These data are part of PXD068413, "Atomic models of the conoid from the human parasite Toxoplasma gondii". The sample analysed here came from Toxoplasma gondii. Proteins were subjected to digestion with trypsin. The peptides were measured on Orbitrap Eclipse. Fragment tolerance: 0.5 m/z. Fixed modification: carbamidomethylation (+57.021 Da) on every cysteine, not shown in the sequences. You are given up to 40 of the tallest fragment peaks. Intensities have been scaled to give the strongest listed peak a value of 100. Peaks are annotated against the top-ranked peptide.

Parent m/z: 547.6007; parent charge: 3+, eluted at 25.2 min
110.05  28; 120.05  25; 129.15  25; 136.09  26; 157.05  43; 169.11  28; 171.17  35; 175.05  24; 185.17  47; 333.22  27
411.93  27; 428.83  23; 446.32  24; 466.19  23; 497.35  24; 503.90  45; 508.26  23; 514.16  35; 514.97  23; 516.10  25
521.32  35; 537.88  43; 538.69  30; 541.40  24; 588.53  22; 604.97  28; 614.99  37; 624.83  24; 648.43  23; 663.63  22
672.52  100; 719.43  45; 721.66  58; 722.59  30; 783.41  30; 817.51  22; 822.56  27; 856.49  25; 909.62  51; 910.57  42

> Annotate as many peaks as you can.
110.05: imm(H)
157.05: y1-18
171.17: a2
175.05: y1
333.22: y3
428.83: y8(2+)
497.35: b10(2+)
514.16: y15(3+)
588.53: b12-18(2+)
614.99: y12(2+)
648.43: y6
663.63: y13-18(2+)
672.52: y13(2+)
719.43: y7
721.66: y14(2+)
856.49: y8

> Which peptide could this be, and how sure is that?
TPVDLTTGHAEADGTR 99%

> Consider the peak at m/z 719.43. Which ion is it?
Identity of m/z 719.43: y7 - the last 7 residues (AEADGTR), charge 1+.

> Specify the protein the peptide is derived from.
Filamin/ABP280 repeat-containing protein (TGME49_271780, S8F1N8), residues 731 to 746.

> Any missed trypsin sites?
There are none.